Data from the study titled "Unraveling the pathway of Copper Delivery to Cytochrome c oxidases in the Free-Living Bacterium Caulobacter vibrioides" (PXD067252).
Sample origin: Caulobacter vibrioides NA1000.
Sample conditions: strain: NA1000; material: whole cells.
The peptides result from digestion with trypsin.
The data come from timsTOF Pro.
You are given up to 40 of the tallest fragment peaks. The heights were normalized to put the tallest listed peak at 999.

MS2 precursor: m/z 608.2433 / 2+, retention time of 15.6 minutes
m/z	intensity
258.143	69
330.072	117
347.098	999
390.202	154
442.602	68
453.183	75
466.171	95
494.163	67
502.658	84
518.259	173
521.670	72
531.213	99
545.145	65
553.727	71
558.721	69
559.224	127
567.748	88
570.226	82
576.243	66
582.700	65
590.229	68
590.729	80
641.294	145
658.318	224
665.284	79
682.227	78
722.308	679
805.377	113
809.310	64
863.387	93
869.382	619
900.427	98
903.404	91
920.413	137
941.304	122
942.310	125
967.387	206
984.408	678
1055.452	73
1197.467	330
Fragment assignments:
b3 347.098
y6 722.308
y8 984.408
y7 869.382
y8-NH3 967.387
y4 518.259
y3 390.202
y8-CH4SO 920.413
b8+i 942.310
b8 941.304
y7-CH4SO 805.377
a4 466.171
y5 665.284
y9 1055.452
y2-NH3 258.143
b4 494.163
precursor-CH4SO(2+) 576.243
Sequence: C[Carbamidomethyl]ADFGM[Oxidation]QDQK
Reliability: almost certain
Not ruled out: none
Modifications: carbamidomethylation on C1 and oxidation on M6
Theoretical neutral mass: 1214.4696 Da
Error: +2.0 ppm
Matched intensity: 65%
Bond coverage: 8 of 9
Source protein: Propionyl-CoA carboxylase beta chain (CCNA_02054, A0A0H3CB02)
Taxon: Caulobacter vibrioides
Observed mass: 1214.472 Da